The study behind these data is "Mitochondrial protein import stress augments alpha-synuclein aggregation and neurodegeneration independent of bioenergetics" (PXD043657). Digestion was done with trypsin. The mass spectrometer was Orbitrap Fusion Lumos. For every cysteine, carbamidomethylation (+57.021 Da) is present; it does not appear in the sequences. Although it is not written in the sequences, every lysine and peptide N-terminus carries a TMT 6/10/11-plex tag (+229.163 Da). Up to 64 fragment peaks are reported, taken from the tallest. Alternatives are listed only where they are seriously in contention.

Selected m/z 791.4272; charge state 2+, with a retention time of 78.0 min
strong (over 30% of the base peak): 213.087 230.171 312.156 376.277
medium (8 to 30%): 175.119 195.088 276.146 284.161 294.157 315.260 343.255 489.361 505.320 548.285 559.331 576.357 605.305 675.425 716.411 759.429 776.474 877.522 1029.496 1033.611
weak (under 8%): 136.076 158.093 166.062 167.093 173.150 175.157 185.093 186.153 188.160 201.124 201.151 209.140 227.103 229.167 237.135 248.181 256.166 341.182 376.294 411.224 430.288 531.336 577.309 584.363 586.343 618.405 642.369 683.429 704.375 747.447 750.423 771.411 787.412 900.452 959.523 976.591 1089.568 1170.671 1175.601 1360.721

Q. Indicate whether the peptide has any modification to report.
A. Yes - oxidation on M4.

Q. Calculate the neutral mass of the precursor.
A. The expression (m/z − 1.00728) × 2 evaluates to 1580.840 Da.

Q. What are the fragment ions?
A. 376.28 [y1]; 489.36 [y2]; 618.41 [y3]; 747.45 [y4]; 343.26 [b1]; 430.29 [b2]; 559.33 [b3]; 959.52 [y6-CH4SO]; 1175.60 [y8-CH4SO]; 642.37 [b4-CH4SO]; 771.41 [b5-CH4SO]; 900.45 [b6-CH4SO]; 1029.50 [b7-CH4SO]; 315.26 [a1]; 531.34 [a3]; 759.43 [prec-CH4SO++]; 230.17 [intact tag]

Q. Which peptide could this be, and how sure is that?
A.
  ISEM(ox)EEELK, 99%

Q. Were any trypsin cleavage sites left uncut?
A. None present.

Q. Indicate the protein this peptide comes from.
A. Protein phosphatase 1 regulatory subunit 12A (Ppp1r12a, Q9DBR7), residues 993 to 1001.

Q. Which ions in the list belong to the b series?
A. b1, b2 and b3.